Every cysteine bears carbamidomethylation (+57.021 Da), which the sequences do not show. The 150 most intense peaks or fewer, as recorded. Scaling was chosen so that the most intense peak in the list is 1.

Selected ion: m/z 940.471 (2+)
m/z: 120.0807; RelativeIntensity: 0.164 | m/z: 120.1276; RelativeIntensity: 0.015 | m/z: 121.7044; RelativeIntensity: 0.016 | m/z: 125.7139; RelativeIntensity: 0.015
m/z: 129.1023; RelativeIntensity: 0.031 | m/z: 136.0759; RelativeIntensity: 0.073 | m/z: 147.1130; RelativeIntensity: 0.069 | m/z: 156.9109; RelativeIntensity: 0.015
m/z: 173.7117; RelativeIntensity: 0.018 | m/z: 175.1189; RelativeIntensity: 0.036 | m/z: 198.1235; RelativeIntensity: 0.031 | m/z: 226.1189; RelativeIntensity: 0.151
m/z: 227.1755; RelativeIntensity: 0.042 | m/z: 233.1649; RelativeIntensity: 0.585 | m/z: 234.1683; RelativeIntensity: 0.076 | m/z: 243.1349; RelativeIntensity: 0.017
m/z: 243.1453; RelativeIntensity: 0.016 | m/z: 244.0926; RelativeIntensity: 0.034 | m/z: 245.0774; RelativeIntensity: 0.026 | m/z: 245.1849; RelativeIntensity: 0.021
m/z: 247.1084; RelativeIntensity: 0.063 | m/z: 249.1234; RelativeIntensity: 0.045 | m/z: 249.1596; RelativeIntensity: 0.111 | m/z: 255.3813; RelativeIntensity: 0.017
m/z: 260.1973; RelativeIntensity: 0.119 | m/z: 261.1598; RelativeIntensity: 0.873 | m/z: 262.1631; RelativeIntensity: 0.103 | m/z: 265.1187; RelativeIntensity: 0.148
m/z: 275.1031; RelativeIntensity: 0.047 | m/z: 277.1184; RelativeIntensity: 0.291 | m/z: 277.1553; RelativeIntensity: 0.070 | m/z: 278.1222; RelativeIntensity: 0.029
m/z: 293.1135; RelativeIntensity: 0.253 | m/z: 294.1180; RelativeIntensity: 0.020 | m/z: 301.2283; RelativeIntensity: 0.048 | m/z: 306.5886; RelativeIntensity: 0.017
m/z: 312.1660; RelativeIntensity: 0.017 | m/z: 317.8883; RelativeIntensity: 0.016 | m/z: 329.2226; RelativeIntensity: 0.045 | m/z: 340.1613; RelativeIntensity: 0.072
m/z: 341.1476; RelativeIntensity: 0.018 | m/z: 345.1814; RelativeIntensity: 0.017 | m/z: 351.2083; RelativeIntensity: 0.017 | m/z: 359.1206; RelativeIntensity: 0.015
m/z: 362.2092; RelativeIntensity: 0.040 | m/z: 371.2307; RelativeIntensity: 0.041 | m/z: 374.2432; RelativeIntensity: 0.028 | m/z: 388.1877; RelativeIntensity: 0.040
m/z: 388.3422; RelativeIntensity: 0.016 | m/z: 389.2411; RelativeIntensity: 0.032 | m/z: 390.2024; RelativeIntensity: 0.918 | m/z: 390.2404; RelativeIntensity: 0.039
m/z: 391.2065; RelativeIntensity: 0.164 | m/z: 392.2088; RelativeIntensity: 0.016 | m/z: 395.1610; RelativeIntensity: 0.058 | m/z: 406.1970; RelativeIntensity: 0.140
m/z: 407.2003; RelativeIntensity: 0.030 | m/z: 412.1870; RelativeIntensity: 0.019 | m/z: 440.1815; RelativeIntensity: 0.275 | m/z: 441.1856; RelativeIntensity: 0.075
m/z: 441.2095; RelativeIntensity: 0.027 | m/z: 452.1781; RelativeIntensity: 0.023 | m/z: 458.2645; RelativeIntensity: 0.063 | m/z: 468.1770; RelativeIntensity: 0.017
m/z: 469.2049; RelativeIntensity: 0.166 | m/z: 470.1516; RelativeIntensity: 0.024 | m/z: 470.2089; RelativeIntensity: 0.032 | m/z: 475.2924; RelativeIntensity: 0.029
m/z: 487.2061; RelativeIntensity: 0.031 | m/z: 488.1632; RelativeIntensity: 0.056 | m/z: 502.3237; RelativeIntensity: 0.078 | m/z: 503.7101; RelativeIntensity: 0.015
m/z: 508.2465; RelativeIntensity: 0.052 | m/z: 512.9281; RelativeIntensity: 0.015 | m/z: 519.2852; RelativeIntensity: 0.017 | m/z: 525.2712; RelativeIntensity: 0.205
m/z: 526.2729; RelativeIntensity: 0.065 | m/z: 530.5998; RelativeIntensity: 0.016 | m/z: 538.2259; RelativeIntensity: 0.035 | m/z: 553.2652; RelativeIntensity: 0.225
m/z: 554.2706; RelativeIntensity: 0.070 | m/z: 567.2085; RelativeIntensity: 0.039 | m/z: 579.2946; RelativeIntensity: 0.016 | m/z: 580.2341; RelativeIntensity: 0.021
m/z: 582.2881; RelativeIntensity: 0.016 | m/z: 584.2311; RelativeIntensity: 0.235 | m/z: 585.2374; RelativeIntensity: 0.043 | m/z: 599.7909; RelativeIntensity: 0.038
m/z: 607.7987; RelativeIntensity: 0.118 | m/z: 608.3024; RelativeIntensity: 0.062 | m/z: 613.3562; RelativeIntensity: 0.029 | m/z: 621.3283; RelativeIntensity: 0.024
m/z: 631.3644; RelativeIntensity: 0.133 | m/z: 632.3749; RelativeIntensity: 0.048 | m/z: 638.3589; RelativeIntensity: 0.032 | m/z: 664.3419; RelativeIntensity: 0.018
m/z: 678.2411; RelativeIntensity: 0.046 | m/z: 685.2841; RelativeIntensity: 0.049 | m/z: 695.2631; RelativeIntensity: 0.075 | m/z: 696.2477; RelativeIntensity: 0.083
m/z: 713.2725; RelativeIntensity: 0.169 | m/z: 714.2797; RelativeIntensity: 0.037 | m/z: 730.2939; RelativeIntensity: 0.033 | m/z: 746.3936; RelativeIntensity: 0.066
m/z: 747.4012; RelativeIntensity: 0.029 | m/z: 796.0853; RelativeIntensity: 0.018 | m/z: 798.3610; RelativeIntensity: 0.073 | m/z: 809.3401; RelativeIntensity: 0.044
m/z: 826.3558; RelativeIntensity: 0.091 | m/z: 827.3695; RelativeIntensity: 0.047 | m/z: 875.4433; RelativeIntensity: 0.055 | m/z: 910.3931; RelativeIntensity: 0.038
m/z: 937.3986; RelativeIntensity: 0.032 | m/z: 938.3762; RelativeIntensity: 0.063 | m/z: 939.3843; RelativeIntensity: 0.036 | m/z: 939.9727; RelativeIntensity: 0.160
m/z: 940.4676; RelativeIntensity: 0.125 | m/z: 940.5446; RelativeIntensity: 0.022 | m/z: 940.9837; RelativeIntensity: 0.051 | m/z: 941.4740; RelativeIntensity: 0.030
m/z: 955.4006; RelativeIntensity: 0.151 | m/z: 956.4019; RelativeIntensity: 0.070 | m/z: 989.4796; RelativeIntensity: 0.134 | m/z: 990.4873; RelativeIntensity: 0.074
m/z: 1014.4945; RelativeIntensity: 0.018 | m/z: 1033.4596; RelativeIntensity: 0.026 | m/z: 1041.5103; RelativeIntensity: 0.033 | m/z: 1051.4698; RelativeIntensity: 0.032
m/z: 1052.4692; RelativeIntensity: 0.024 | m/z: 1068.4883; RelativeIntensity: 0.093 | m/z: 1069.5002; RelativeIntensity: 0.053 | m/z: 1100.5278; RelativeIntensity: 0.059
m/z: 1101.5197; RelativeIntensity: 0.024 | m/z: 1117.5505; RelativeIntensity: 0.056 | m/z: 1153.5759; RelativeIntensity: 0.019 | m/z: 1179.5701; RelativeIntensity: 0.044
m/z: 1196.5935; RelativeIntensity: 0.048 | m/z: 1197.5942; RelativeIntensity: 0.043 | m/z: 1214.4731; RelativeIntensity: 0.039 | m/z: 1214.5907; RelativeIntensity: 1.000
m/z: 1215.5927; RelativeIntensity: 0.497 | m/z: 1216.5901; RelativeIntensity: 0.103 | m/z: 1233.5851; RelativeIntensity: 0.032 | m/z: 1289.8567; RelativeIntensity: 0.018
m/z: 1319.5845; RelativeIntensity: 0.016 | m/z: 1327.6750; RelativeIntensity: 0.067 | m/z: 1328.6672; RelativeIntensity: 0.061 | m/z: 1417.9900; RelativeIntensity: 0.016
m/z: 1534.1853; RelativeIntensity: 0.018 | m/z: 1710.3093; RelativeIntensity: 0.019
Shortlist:
1) LFEYIPQNEDELELK (confidence 99%)
Molecular formula: C86H130N18O29
Share of listed intensity explained: 75%
Backbone bonds with an ion: 12 of 14
Protein: CD2-associated protein (CD2AP, Q9Y5K6)
Protein's organism: Homo sapiens
Observed mass: 1878.927 Da
Order not fixed by the main ion series: L1-F2, P6-Q7
Explained peaks:
120.0807: immonium F
129.1023: y1-H2O
136.0759: immonium Y
147.1130: y1
198.1235: int(PQ-CO)
226.1189: int(PQ)
233.1649: a2
234.1683: a2 13C
243.1349: int(EL)
244.0926: int(NE)
245.0774: int(ED)
249.1234: int(FE-CO)
249.1596: int(YI-CO)
260.1973: y2
261.1598: b2
262.1631: b2 13C
265.1187: int(EY-CO)
275.1031: int(EY-H2O)
277.1184: int(FE)
277.1553: int(YI)
278.1222: int(FE) 13C
293.1135: int(EY)
294.1180: int(EY) 13C
340.1613: int(PQN)
359.1206: int(NED)
362.2092: a3
371.2307: y3-H2O
388.1877: int(EYI-H2O)
389.2411: y3
390.2024: b3
391.2065: b3 13C
392.2088: b3 13C2
406.1970: int(EYI)
407.2003: int(EYI) 13C
440.1815: int(FEY)
441.1856: int(FEY) 13C
469.2049: int(PQNE)
470.2089: int(PQNE) 13C
487.2061: int(EDEL)
488.1632: int(NEDE)
502.3237: y4
525.2712: a4
526.2729: a4 13C
553.2652: b4
554.2706: b4 13C
584.2311: int(PQNED)
585.2374: int(PQNED) 13C
607.7987: y10++
608.3024: y10++ 13C
613.3562: y5-H2O
631.3644: y5
664.3419: y11++
713.2725: int(PQNEDE)
714.2797: int(PQNEDE) 13C
746.3936: y6
747.4012: y6 13C
875.4433: y7
940.4676: parent++
989.4796: y8
990.4873: y8 13C
1214.5907: y10
1215.5927: y10 13C
1216.5901: y10 13C2
1327.6750: y11
1328.6672: y11 13C

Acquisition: Derived from Homo sapiens. Experimental condition: clinical group: histologically normal; time: adult; material: monocytes; extract: basic reversed-phase peptide fractionation; method: basic reversed-phase fractionation, LTQ Orbitrap Elite; fraction: 12. The fragments were produced by HCD.